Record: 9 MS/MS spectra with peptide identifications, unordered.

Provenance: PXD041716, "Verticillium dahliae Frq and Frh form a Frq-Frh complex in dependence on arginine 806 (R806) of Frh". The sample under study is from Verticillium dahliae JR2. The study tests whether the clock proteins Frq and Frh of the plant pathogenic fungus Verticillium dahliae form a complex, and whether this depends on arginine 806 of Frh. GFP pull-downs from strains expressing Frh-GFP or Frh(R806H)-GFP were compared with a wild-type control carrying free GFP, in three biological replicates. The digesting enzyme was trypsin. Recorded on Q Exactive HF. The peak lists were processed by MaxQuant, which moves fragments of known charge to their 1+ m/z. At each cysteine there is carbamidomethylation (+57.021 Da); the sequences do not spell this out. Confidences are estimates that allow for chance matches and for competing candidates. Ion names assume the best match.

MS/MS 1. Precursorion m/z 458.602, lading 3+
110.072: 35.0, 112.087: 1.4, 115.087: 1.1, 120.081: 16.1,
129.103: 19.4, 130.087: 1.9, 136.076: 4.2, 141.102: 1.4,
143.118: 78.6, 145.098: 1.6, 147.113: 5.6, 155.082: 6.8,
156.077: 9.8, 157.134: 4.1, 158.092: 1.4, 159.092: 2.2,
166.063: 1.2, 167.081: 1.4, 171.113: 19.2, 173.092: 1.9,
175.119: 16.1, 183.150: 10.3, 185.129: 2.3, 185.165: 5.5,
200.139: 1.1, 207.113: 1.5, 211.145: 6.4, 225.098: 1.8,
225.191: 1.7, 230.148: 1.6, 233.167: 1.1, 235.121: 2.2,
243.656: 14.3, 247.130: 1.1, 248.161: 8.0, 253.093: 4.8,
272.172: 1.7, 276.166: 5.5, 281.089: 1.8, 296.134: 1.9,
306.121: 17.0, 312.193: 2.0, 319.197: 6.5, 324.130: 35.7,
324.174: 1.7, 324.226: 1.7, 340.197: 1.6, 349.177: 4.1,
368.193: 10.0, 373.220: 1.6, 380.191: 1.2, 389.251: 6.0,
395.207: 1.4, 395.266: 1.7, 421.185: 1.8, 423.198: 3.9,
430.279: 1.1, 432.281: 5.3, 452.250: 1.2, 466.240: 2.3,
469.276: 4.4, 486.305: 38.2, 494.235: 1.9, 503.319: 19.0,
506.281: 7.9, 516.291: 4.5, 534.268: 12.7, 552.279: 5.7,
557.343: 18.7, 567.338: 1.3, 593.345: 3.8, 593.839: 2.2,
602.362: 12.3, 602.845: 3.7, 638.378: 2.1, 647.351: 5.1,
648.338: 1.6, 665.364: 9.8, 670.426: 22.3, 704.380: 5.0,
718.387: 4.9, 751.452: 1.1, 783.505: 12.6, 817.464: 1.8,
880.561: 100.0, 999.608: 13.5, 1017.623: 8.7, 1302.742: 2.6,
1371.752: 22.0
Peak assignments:
110.072  immonium H
112.087  immonium R-NH3
143.118  a2
157.134  int. LA-CO
158.092  y1-NH3
171.113  b2
175.119  y1
183.150  int. PL-CO
185.129  int. LA
211.145  int. PL
225.098  int. DH-CO
235.121  int. HP
243.656  y4^2+
253.093  int. DH
276.166  y2
312.193  int. PLT
324.130  int. ADH
324.226  int. PLL
389.251  y3
395.266  int. PLLA
421.185  int. ADHP
423.198  int. VADH
466.240  a5
469.276  y4-NH3
486.305  y4
494.235  b5
557.343  y5
593.345  y11-H2O^2+
593.839  y11-NH3^2+
670.426  y6
704.380  b7
783.505  y7
817.464  b8
880.561  y8
999.608  y9-H2O
1017.623  y9
1302.742  y12
ID: AVADHPLLAPLTR
Probability: 0.99
Other possibilities: none

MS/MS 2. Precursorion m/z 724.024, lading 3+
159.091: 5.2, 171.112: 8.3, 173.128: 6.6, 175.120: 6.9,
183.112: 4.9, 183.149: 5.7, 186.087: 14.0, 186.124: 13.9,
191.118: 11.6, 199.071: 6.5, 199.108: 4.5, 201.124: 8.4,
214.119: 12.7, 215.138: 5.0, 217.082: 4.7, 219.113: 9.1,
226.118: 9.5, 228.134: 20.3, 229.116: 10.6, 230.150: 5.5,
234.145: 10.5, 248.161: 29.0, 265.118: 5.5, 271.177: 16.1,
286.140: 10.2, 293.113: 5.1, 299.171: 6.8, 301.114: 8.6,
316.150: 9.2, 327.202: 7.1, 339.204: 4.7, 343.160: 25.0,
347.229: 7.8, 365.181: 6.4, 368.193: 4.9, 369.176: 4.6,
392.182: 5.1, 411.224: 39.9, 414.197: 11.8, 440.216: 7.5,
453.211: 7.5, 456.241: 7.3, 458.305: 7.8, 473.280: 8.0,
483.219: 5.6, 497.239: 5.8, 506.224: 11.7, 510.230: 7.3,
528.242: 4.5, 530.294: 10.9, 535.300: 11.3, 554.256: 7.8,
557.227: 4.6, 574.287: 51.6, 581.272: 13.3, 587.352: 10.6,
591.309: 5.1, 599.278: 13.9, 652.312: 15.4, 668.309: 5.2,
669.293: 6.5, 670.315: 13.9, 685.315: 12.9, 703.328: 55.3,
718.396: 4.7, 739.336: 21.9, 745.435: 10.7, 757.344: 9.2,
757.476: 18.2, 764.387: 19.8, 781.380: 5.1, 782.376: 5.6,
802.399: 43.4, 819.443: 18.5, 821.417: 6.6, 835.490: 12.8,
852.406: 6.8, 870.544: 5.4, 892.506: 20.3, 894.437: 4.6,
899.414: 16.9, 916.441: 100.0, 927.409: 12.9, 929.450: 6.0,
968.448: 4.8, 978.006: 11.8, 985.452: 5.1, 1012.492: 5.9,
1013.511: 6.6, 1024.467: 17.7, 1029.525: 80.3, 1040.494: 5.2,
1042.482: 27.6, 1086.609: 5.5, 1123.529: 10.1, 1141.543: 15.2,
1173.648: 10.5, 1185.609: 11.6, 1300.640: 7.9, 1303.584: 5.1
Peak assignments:
171.112  int. GL
173.128  int. SL-CO
183.112  int. SL-H2O
186.087  b3
186.124  int. NV-CO
201.124  int. SL
214.119  int. NV
228.134  int. IN
229.116  int. LD
230.150  y2-H2O
248.161  y2
265.118  int. YT
271.177  a4
286.140  int. GLD
293.113  int. EY
299.171  b4
301.114  int. DGGA
316.150  int. SLD
327.202  int. VIN
343.160  y5-H2O^2+
392.182  int. VEY
411.224  y3
414.197  b5
453.211  b6-H2O
506.224  int. NVEY
510.230  b7-H2O
528.242  b7
557.227  int. EYYT
574.287  y4
581.272  b8-H2O
599.278  b8
652.312  b9-H2O
670.315  b9
685.315  y5-H2O
703.328  y5
739.336  b10-H2O
757.344  b10
802.399  y6
899.414  y7-NH3
916.441  y7
985.452  b12
1012.492  y8-NH3
1024.467  b13-H2O
1029.525  y8
1042.482  b13
1123.529  b14-H2O
1141.543  b14
1185.609  y10
1300.640  y11
ID: AGGLDGGAASLDGVINVEYYTK
Probability: 0.99
Other possibilities: none

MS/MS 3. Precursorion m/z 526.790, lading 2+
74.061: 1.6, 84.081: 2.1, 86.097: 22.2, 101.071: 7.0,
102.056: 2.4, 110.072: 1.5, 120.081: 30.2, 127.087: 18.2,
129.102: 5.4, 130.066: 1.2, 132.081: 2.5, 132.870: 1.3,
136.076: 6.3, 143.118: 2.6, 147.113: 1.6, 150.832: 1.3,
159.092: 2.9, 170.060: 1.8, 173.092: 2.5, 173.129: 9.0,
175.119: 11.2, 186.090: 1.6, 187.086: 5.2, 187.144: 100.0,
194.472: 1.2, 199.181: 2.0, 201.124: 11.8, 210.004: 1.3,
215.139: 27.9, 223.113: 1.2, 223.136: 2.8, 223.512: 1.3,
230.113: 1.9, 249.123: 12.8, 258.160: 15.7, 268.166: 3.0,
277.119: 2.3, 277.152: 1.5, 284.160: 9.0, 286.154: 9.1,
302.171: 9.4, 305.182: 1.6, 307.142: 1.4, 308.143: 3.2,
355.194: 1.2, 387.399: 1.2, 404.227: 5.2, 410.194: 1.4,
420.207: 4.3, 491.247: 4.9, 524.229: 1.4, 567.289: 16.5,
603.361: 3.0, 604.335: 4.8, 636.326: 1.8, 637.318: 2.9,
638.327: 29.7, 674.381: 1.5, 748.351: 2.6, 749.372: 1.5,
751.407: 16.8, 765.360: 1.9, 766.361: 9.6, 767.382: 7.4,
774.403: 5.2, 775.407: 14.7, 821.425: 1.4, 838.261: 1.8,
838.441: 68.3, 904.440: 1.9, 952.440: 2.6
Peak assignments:
74.061  a1
86.097  immonium L/I
101.071  immonium Q
136.076  immonium Y
173.129  int. LS-CO
175.119  y1
187.144  a2
201.124  int. LS
215.139  b2
230.113  int. TQ
284.160  b3-H2O
286.154  y2-NH3
302.171  b3
404.227  y3
567.289  y4
638.327  y5
751.407  y6
838.441  y7
ID: TLSLAYTQR
Probability: 0.99
Other possibilities: none

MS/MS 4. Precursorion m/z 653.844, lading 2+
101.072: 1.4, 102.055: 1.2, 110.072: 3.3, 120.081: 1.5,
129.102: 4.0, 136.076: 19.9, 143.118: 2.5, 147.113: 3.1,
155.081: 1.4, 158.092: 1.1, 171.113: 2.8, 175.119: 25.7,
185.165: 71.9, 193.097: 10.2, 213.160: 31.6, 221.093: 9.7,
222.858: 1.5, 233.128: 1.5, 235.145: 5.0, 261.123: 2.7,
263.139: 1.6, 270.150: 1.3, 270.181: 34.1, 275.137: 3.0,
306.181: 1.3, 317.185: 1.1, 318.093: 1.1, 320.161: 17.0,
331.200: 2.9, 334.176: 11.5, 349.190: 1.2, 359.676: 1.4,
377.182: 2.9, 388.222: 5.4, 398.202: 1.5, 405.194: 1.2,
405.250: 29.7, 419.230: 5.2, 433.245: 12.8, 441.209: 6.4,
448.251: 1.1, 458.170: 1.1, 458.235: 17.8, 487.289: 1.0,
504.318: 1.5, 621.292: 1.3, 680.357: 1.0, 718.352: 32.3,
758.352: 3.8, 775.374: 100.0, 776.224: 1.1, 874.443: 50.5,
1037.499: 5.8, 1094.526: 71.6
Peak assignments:
136.076  immonium Y
143.118  int. IG-CO
155.081  int. GP
158.092  y1-NH3
171.113  int. IG
175.119  y1
185.165  a2
193.097  int. GY-CO
213.160  b2
221.093  int. GY
233.128  int. PY-CO
235.145  int. YV-CO
261.123  int. PY
263.139  int. YV
270.181  b3
320.161  int. GYV
334.176  int. IGY
359.676  y6^2+
377.182  int. GYVG
405.250  a4
433.245  b4
441.209  y4-NH3
458.235  y4
718.352  y6
758.352  y7-NH3
775.374  y7
874.443  y8
1037.499  y9
1094.526  y10
ID: VIGYVGPYPADR
Probability: 0.99
Other possibilities: none

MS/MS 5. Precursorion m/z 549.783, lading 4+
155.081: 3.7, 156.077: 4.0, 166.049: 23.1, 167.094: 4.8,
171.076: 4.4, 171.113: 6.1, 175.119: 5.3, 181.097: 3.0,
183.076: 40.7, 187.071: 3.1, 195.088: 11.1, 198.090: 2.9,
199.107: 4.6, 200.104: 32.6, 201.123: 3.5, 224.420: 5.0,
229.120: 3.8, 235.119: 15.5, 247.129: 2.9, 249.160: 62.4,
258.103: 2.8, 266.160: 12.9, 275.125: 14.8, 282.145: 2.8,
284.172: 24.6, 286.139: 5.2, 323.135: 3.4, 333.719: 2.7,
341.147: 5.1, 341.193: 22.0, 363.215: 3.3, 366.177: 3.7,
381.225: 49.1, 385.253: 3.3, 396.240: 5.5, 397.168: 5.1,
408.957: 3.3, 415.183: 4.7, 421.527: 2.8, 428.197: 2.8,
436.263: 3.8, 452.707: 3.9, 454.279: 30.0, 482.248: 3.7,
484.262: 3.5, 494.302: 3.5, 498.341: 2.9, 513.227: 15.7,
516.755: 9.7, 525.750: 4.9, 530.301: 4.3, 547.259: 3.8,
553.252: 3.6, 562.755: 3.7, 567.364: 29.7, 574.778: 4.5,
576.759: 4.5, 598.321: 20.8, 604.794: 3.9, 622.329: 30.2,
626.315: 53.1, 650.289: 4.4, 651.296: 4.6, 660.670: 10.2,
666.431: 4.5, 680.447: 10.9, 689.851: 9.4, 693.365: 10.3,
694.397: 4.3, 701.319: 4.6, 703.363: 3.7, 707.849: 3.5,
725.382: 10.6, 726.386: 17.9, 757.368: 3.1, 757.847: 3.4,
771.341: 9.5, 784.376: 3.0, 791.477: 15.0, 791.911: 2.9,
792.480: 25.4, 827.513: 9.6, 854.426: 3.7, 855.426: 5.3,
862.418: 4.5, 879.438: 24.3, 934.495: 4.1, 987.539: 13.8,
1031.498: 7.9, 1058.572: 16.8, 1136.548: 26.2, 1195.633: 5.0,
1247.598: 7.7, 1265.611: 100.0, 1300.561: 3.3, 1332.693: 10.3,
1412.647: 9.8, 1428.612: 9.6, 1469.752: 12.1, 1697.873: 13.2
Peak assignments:
183.076  b2-NH3
200.104  b2
266.160  y2-H2O
284.172  y2
286.139  int. GLD
341.193  y3
366.177  int. DIH
415.183  int. EGLD
436.263  y4-H2O
454.279  y4
567.364  y5
598.321  y10^2+
680.447  y6
791.911  y13^2+
827.513  y7
934.495  y16^2+
987.539  y8
1058.572  y9
1195.633  y10
1332.693  y11
1469.752  y12
1697.873  y14
ID: AQEGLDIHHHACFLLLGHK
Probability: 0.99
Other possibilities: none

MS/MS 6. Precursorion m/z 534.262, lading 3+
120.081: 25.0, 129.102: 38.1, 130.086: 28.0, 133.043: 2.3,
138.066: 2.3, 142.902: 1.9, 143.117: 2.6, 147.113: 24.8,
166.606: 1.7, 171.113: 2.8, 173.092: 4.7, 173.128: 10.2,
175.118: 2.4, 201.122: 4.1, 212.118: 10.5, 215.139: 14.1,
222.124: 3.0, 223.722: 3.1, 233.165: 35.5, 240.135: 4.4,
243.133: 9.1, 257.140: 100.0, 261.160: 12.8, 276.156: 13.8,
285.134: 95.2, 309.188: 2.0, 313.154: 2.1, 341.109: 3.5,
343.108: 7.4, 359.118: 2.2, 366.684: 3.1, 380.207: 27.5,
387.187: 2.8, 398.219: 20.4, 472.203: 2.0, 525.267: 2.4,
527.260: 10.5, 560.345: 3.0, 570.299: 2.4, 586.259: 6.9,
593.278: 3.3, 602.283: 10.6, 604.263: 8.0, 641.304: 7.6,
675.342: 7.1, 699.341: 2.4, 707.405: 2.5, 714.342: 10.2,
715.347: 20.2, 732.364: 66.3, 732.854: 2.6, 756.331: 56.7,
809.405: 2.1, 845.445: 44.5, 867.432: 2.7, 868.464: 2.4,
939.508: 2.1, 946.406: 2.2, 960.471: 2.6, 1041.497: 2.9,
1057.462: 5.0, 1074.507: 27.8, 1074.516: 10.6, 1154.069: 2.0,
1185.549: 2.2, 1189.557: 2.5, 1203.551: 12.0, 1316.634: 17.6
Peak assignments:
120.081  immonium F
129.102  y1-H2O
130.086  y1-NH3
143.117  int. LG-CO
147.113  y1
171.113  int. LG
215.139  int. IE-CO
233.165  int. FI-CO
243.133  int. IE
257.140  a2
261.160  int. FI
276.156  y2
285.134  b2
359.118  int. EGGD
366.684  y6^2+
380.207  b3-H2O
387.187  y3-H2O
398.219  b3
527.260  b4
593.278  y11-H2O^2+
602.283  y11^2+
641.304  b6
675.342  y5
732.364  y6
756.331  b7
845.445  y7
960.471  y8
1074.516  y10
1185.549  y11-H2O
1203.551  y11
1316.634  y12
ID: HFIEGGDLGNREEK
Probability: 0.99
Other possibilities: none

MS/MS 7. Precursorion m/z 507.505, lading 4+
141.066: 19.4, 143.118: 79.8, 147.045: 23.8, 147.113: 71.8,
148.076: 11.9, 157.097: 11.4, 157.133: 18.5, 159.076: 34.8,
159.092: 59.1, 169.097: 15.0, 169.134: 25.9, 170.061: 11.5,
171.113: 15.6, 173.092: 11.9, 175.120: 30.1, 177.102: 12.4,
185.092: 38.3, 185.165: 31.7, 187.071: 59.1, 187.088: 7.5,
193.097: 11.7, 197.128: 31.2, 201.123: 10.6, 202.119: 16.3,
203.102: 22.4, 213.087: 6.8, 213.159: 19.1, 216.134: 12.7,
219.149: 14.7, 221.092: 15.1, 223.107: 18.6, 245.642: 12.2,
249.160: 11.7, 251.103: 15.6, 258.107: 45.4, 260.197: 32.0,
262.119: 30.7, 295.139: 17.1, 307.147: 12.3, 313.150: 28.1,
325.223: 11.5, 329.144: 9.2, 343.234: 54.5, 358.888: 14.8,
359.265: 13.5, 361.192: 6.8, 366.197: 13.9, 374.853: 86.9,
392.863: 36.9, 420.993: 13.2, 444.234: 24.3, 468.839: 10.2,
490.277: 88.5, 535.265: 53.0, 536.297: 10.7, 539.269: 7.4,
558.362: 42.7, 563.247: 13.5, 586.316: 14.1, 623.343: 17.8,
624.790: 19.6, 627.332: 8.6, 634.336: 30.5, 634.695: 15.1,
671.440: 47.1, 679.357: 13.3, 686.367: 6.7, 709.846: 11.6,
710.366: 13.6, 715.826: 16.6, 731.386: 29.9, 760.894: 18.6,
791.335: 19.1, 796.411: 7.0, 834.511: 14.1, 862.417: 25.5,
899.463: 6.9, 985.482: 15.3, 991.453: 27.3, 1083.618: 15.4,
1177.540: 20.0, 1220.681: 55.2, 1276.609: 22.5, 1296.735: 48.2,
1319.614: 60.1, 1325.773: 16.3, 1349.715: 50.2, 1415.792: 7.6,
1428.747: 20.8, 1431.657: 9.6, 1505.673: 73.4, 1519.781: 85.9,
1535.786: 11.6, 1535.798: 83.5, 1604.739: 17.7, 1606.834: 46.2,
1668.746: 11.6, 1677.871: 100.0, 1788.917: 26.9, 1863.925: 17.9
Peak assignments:
147.113  y1
159.092  immonium W
193.097  a2
221.092  b2
258.107  int. GEA
260.197  y2
329.144  int. GEAA
359.265  y3
1083.618  y9
1220.681  y10
1349.715  y11
1535.798  y12
1606.834  y13
1668.746  b14
1677.871  y14
1788.917  y15-H2O
1863.925  y16
ID: YGEAAWEHREPNLDVIK
Probability: 0.99
Other possibilities: none

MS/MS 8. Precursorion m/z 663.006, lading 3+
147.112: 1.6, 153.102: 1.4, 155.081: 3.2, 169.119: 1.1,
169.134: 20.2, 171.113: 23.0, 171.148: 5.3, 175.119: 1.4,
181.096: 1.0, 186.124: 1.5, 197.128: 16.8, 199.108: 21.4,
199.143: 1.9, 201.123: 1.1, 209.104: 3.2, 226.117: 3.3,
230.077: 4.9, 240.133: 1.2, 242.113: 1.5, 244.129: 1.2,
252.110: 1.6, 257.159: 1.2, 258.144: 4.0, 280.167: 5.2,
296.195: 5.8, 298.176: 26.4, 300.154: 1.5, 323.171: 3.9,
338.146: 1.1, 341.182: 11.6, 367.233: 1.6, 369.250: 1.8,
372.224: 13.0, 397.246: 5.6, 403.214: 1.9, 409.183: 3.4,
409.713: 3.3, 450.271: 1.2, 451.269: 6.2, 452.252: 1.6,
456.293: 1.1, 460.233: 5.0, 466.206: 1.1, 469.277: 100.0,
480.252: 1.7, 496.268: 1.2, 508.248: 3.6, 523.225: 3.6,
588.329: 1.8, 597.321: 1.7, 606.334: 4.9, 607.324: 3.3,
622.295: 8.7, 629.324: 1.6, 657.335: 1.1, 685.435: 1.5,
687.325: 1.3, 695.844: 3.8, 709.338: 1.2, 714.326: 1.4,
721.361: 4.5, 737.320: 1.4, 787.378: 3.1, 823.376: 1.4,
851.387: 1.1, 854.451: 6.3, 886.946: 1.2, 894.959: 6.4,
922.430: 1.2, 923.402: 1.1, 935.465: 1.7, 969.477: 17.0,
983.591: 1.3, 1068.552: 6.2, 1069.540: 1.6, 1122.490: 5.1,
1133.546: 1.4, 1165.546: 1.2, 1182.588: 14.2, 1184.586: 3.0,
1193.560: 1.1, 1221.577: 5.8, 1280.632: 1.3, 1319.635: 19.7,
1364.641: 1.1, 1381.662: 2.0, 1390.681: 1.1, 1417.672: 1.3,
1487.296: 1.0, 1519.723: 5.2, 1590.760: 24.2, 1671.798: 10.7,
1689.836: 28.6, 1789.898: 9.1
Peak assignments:
147.112  y1
169.134  int. PV-CO
171.113  a2
171.148  int. VV-CO
181.096  b2-H2O
197.128  int. PV
199.108  b2
199.143  int. VV
209.104  int. AH
226.117  int. PQ
252.110  int. HN
257.159  y2-H2O
258.144  y2-NH3
280.167  b3-H2O
296.195  int. PVV
298.176  b3
300.154  int. VAE
323.171  int. PPQ
338.146  int. EAH
367.233  int. PVVA
369.250  a4
372.224  y3
397.246  b4
403.214  b8^2+
409.183  int. AEAH
450.271  b5-H2O
451.269  y4-H2O
452.252  y4-NH3
460.233  b9^2+
466.206  int. HNVD
469.277  y4
597.321  b6
606.334  y5
629.324  y17^3+
657.335  precursor-NH3^3+
687.325  y12-NH3^2+
695.844  y12^2+
787.378  y14-NH3^2+
854.451  y7
894.959  y16^2+
969.477  y8
1068.552  y9
1133.546  b11
1182.588  y10
1319.635  y11
1364.641  b13-NH3
1381.662  b13
1390.681  y12
1519.723  y13
1590.760  y14
1689.836  y15
ID: TPVVAEAHNVDTFHPPQK
Probability: 0.99
Other possibilities: none

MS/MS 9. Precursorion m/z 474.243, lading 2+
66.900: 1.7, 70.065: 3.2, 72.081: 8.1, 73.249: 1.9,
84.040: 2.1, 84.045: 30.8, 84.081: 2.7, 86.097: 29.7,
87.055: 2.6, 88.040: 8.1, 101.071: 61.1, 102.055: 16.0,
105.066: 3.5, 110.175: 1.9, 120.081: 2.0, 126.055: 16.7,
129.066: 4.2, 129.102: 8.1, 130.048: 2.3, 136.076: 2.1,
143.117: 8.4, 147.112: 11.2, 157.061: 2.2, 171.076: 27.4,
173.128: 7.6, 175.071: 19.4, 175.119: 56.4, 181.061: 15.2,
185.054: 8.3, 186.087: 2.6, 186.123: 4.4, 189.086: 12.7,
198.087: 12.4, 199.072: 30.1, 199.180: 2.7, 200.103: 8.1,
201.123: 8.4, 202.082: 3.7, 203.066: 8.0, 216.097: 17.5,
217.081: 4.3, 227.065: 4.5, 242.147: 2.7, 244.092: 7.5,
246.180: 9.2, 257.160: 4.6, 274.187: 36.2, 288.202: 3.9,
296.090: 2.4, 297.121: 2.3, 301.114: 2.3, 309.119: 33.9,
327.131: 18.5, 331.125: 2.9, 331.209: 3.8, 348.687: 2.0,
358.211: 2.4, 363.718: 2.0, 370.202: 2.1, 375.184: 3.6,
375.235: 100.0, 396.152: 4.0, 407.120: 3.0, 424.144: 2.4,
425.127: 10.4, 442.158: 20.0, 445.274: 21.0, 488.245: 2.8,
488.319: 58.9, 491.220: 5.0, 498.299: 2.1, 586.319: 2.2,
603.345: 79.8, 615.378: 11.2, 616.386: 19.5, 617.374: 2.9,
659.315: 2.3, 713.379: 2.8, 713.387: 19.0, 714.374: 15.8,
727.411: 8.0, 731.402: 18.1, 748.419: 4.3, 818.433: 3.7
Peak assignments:
72.081  immonium V
84.045  immonium E-H2O
86.097  immonium L/I
88.040  immonium D
101.071  immonium Q
102.055  a1
173.128  int. TV-CO
175.119  y1
189.086  a2
198.087  int. SQ-H2O
199.072  b2-H2O
201.123  int. TV
216.097  int. SQ
217.081  b2
244.092  int. QD
257.160  y2-NH3
274.187  y2
327.131  b3-H2O
331.125  int. SQD
358.211  y3-NH3
375.235  y3
442.158  b4-H2O
488.319  y4
586.319  y5-NH3
603.345  y5
713.387  y6-H2O
714.374  y6-NH3
731.402  y6
818.433  y7
ID: ESQDLTVR
Probability: 0.99
Other possibilities: none